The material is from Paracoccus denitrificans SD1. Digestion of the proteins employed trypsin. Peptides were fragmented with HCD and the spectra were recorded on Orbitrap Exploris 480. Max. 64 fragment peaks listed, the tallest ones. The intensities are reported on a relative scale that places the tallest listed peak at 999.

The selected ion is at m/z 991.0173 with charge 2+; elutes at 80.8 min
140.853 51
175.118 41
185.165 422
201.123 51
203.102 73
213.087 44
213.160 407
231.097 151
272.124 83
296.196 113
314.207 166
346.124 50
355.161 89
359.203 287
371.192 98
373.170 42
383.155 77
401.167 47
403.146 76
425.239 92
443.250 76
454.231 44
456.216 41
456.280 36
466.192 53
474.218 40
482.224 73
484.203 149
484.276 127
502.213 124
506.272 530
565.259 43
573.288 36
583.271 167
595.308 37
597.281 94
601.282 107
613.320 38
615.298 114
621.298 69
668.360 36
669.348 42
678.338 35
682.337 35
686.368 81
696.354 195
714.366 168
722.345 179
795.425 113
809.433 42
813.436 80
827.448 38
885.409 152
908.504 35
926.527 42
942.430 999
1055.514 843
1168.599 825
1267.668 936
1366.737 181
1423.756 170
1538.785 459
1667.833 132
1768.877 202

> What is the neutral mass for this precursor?
1980.020 Da, calculated as (m/z − 1.00728) × 2.

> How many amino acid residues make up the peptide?
Its length is 18 residues.

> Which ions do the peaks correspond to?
{"y1": 175.118, "y3": 359.203, "y4": 506.272, "y5": 621.298, "y6": 722.345, "y7": 885.409, "y8": 942.430, "y9": 1055.514, "y10": 1168.599, "y11": 1267.668, "y12": 1366.737, "y13": 1423.756, "y14": 1538.785, "y15": 1667.833, "y16": 1768.877, "b2": 213.160, "b3": 314.207, "b4": 443.250, "b6": 615.298, "b7": 714.366, "b8": 813.436, "b9": 926.527, "b3-H2O": 296.196, "b4-H2O": 425.239, "b6-H2O": 597.281, "b7-H2O": 696.354, "b8-H2O": 795.425, "b9-H2O": 908.504, "a2": 185.165, "a7": 686.368, "int. VT": 201.123, "int. TE-CO": 203.102, "int. TE-H2O": 213.087, "int. TE": 231.097, "int. N[Deamidated]GV": 272.124, "int. TEN[Deamidated]": 346.124, "int. N[Deamidated]GVV": 371.192, "int. EN[Deamidated]GV": 401.167, "int. TEN[Deamidated]G": 403.146}

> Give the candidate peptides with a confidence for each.
IVTEN[Deamidated]GVVIIGYTDFPSR, near certain